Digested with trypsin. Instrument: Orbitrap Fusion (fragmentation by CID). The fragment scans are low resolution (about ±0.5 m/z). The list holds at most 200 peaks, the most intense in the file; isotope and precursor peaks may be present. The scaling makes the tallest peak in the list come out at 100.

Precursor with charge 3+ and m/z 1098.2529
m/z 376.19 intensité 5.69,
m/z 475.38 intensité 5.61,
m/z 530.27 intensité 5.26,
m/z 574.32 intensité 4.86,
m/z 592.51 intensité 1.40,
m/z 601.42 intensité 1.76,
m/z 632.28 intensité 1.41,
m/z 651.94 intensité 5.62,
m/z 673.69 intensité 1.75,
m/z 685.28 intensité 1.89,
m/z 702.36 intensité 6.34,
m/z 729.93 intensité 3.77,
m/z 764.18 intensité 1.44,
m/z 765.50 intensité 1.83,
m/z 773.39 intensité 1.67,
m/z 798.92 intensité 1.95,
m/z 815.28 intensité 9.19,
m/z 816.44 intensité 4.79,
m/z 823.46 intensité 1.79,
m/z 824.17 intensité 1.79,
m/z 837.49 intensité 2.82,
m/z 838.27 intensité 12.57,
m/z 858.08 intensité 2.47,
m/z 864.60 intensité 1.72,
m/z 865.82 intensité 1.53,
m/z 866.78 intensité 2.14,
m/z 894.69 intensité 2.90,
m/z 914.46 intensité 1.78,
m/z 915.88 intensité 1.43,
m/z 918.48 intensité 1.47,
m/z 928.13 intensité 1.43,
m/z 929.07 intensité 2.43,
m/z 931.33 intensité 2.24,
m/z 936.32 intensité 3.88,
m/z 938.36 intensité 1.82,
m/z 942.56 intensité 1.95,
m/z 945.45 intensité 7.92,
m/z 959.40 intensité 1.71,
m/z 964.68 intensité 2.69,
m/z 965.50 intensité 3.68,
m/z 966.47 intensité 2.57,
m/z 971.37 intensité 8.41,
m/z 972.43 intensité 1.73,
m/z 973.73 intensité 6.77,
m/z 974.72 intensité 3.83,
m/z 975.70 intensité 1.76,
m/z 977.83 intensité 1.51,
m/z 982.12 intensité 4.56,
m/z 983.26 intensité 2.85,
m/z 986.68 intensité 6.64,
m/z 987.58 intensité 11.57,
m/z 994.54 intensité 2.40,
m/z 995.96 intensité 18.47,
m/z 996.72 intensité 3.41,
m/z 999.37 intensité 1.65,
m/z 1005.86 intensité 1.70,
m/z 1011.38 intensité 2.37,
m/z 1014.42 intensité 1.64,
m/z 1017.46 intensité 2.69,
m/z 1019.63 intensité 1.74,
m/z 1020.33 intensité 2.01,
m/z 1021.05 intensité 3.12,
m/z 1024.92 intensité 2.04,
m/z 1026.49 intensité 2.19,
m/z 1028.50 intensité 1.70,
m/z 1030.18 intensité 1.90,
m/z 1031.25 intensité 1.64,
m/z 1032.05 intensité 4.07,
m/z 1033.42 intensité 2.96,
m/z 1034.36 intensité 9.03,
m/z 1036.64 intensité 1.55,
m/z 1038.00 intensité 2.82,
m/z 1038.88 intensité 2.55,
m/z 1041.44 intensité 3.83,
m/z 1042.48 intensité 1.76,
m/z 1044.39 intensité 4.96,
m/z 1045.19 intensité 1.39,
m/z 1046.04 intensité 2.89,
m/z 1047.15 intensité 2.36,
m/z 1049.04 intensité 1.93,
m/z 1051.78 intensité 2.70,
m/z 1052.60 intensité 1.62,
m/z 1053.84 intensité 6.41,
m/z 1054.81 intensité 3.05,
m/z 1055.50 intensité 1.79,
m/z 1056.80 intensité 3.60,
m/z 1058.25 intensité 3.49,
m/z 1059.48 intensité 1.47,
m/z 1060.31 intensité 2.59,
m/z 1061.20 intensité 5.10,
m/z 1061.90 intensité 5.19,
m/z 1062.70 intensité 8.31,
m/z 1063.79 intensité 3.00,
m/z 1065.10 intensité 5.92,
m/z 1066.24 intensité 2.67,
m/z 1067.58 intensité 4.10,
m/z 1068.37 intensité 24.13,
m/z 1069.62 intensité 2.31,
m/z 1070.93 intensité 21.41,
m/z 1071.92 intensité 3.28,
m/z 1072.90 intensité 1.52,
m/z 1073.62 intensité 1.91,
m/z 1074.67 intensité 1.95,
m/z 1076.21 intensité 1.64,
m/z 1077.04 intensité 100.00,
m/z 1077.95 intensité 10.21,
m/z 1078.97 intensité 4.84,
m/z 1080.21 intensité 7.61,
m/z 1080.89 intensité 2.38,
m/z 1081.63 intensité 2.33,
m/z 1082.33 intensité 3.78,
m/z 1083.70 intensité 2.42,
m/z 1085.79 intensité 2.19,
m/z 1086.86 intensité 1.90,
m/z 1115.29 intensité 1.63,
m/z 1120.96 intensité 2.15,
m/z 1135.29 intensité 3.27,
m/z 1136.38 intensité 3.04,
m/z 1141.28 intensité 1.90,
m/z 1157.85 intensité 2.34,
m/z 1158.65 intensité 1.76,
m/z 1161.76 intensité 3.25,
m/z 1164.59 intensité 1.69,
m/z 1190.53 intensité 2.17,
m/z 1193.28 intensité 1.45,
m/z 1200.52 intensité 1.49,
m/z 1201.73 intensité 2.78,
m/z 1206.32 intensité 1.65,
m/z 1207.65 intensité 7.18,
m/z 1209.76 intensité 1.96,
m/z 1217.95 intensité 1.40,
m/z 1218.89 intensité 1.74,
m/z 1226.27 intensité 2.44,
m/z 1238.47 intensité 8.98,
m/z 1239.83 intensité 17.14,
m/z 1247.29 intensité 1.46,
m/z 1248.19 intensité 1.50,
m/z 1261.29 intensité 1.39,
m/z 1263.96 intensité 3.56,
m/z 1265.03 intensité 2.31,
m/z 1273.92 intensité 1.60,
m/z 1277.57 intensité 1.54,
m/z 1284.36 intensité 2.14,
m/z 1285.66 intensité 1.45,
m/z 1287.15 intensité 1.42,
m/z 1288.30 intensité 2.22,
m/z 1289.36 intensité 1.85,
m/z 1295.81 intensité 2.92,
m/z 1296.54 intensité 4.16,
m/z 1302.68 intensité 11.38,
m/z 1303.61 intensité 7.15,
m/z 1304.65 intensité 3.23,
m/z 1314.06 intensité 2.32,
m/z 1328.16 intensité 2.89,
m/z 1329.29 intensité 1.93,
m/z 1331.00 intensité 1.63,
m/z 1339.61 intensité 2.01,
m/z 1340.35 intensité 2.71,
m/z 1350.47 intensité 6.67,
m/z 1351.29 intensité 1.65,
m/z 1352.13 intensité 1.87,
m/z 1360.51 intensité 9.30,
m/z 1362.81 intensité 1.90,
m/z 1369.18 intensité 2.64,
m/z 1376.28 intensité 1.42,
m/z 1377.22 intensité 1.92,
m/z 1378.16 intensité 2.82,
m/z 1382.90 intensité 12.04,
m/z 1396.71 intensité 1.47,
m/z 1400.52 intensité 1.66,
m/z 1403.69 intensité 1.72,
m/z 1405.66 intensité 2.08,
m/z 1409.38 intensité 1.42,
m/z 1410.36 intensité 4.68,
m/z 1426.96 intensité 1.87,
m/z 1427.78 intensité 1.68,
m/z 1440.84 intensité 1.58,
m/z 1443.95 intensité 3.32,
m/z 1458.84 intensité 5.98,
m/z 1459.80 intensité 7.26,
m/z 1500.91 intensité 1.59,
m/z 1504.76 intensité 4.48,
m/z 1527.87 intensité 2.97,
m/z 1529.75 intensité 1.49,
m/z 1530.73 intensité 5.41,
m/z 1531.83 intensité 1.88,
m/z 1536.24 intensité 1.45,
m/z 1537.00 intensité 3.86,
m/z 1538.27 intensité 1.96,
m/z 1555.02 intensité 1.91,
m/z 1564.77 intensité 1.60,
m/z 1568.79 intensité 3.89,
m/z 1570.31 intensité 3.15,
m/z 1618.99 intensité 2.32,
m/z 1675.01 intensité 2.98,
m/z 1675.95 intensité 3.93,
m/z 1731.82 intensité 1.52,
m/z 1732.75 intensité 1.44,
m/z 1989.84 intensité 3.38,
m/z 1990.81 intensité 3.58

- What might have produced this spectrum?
  (+229.16)-GGADRIELC(+57.02)SGLSEGGTTPSM(+15.99)GVLQVVK(+229.16)
Conf.: 99%

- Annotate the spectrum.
  376.19 = y_1; 574.32 = y_3; 815.28 = y_5; 816.44 = y_5 iso1; 838.27 = b_14++; 945.45 = b_17++; 971.37 = y_7; 972.43 = y_7 iso1; 995.96 = b_18++; 1041.44 = b_8; 1042.48 = b_8 iso1; 1044.39 = b_19++; 1238.47 = y_22-H2O++; 1239.83 = b_23++; 1288.30 = b_10; 1289.36 = b_10 iso1; 1302.68 = y_10; 1303.61 = y_10 iso1; 1360.51 = b_25++; 1504.76 = y_12

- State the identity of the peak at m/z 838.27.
  What appears at m/z 838.27 is b_14++, namely the first 14 residues (GGADRIELCSGLSE), charge 2+.